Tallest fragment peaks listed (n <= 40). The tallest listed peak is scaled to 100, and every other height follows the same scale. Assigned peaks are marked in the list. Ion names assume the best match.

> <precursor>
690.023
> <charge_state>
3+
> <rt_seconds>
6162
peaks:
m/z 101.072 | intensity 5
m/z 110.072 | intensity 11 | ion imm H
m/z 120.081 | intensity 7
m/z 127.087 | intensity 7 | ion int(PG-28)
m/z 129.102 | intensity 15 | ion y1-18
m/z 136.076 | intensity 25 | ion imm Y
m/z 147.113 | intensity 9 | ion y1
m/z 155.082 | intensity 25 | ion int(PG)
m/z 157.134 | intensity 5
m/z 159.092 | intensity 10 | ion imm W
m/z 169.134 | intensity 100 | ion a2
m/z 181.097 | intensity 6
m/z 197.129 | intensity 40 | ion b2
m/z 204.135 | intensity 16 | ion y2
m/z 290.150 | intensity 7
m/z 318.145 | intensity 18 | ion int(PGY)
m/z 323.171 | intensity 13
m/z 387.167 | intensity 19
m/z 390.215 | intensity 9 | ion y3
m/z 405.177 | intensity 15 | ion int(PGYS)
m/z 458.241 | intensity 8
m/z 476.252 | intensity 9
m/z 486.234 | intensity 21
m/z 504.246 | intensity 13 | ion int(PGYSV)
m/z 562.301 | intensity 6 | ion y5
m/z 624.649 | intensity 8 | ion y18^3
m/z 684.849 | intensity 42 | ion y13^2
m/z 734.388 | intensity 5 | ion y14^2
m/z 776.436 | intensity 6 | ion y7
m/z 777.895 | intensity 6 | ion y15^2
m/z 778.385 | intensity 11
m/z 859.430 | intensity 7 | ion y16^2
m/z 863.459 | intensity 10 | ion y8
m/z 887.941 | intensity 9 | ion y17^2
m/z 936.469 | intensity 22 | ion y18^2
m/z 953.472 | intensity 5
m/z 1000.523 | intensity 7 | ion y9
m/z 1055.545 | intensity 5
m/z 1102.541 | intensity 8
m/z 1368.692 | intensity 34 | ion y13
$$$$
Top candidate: PVPGYSVPAAEHSTITAWGK
Probability: 0.99
Explained intensity: 79%; Backbone bonds with an ion: 13 of 19; Stretches of unproven order: P1-V2, P8-E11, T14-I15, T16-A17

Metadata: Origin (species): Homo sapiens. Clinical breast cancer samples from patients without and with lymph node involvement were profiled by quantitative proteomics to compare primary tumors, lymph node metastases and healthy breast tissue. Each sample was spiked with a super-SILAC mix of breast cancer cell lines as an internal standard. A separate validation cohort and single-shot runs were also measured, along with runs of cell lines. Experimental condition: strain: MCF7; material: cell line. Fragmentation was done with HCD.